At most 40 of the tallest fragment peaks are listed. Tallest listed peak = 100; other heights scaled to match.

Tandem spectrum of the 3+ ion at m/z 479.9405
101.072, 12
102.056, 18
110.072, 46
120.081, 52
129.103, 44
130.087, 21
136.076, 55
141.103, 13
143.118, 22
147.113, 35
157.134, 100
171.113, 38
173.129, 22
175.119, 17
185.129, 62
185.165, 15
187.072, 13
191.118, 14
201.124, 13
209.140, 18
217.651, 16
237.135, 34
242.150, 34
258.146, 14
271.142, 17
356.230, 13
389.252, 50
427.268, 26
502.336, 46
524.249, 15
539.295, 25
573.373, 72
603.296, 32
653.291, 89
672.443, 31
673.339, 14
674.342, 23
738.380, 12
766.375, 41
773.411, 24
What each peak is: 102.056 imm. E | 110.072 imm. H | 129.103 y1-H2O | 130.087 y1-NH3 | 147.113 y1 | 209.140 a2 | 237.135 b2 | 389.252 y2 | 427.268 int ALK[GG] | 502.336 y3 | 524.249 b5 | 573.373 y4 | 653.291 b6 | 672.443 y5 | 738.380 a7 | 766.375 b7
Peptide matches:
* HVETGEIVALK[GG]K | near certain, 99%
PTMs: a diglycine remnant of ubiquitin on K11; Formula: C63H108N18O20; Precursor mass error: +0.7 ppm; Explained intensity: 47%; Cleavages seen: 8 of 11; Species: Homo sapiens; Neutral mass: 1436.800 Da; Order taken from the database: H1-V2, E3-G5

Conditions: Sampled organism(s): Homo sapiens. Peptides were produced with trypsin as the protease. Fragmentation: HCD; instrument: Q Exactive.